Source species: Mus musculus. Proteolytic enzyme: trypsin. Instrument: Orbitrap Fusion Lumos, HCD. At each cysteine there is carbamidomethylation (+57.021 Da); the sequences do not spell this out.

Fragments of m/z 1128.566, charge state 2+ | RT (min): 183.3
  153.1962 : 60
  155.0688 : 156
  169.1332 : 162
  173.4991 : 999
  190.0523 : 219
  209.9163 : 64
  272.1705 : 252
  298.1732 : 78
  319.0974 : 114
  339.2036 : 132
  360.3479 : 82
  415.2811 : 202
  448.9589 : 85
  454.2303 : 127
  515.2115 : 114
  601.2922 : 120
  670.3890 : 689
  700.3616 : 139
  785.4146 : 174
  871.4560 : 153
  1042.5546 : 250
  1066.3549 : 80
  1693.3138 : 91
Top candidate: [Acetyl]-M[Oxidation]EPVPLQDFVSGLDPTSLPR
Confidence in the match: 90%
Elemental formula: C100H158N24O33S
Theoretical neutral mass: 2255.1144 Da
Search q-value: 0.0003
Source protein: Protein THEMIS2 (Themis2, Q91YX0)
Position in protein: 1-20
Precursor neutral mass: 2255.117 Da
Order taken from the database: P3-V4, P5-V10, S11-L13, P15-L18, P19-R20
Peak identities: b1 at 190.0523 | y2 at 272.1705 | internal SLP at 298.1732 | b2 at 319.0974 | internal PLQ at 339.2036 | internal PLQD at 454.2303 | b4 at 515.2115 | internal PLQDF at 601.2922 | y6 at 670.3890 | internal PLQDFV at 700.3616 | y7 at 785.4146 | y16^2 at 871.4560 | y10 at 1042.5546